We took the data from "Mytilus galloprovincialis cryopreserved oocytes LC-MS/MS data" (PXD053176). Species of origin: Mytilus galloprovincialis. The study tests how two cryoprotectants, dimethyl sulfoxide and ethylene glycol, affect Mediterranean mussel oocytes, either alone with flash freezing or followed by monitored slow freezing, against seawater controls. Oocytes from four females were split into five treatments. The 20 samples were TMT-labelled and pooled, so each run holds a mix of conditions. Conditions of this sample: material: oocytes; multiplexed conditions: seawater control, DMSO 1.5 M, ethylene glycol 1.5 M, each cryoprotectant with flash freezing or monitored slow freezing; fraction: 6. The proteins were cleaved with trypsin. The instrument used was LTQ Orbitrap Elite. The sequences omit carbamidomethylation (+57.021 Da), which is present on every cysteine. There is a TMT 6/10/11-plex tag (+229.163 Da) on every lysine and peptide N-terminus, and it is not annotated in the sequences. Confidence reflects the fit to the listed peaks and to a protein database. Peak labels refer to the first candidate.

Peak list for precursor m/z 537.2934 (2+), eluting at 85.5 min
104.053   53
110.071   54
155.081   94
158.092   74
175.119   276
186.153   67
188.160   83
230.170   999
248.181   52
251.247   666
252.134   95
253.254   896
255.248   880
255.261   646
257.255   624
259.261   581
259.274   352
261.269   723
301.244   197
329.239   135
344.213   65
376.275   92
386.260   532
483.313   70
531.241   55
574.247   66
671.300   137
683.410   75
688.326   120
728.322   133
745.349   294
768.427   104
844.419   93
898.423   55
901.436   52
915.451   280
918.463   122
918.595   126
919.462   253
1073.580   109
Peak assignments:
* 230.17 = tag ion
* 386.26 = b2
* 745.35 = y7
* 175.12 = y1
* 301.24 = a1
* 671.30 = y6-NH3
* 329.24 = b1
* 728.32 = y7-NH3
* 688.33 = y6
* 1073.58 = parent
* 768.43 = b6
* 252.13 = internal GPP
* 158.09 = y1-NH3
* 483.31 = b3
* 574.25 = y5-NH3
* 104.05 = immonium M
Matches:
1. VGPPMGMR [99%]
Modifications: only the fixed ones
Molecular formula: C43[13C]4H81N12[15N]O11S2
Monoisotopic mass: 1072.5724 Da
Error: -0.2 ppm
Neutral mass: 1072.572 Da
Order taken from the database: P4-G6